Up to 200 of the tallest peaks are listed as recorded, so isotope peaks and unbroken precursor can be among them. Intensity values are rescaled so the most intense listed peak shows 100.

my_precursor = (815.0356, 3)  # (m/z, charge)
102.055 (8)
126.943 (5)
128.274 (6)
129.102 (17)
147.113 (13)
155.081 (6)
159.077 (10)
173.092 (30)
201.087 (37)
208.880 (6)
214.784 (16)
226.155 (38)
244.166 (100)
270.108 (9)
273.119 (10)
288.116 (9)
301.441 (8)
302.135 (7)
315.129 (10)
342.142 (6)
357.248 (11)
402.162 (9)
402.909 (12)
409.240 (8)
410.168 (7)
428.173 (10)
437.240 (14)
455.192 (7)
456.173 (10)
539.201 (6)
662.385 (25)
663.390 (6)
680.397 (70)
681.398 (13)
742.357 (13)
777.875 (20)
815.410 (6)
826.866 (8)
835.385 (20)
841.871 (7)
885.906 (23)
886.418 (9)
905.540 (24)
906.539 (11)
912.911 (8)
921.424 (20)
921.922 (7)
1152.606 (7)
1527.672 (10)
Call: AETGNEATDATDDSC[+57.0215]PKPPEIPK (very strong, 99%)
Mods: carbamidomethylation on C15 | Monoisotopic mass: 2442.0857 Da | Explained intensity: 83% | Backbone bonds with an ion: 13 of 22 | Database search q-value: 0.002 | Precursor neutral mass: 2442.085 Da | Specificity: one end was not made by the enzyme
Marked peaks:
mz,ion
102.055,imm(E)
129.102,y1-H2O
147.113,y1
159.077,internal TG
173.092,a2
201.087,b2
226.155,y2-H2O
244.166,y2
270.108,internal ETG-H2O
273.119,internal TGN
288.116,internal ETG
302.135,b3
315.129,internal NEA
357.248,y3
402.162,internal ETGN
437.240,internal PPEI
455.192,b5-H2O
456.173,b5-NH3
662.385,y6-H2O
663.390,y6-H2O isotope
680.397,y6
681.398,y6 isotope
742.357,y13++
777.875,y14++
826.866,y15-NH3++
835.385,y15++
885.906,y16++
905.540,y8
906.539,y8 isotope
912.911,y17-NH3++
921.424,y17++
921.922,y17++ isotope
1152.606,y10

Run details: Taxonomy: Sus scrofa domesticus. Protease: trypsin. Tandem mass spectra were obtained on Q Exactive HF by means of HCD fragmentation.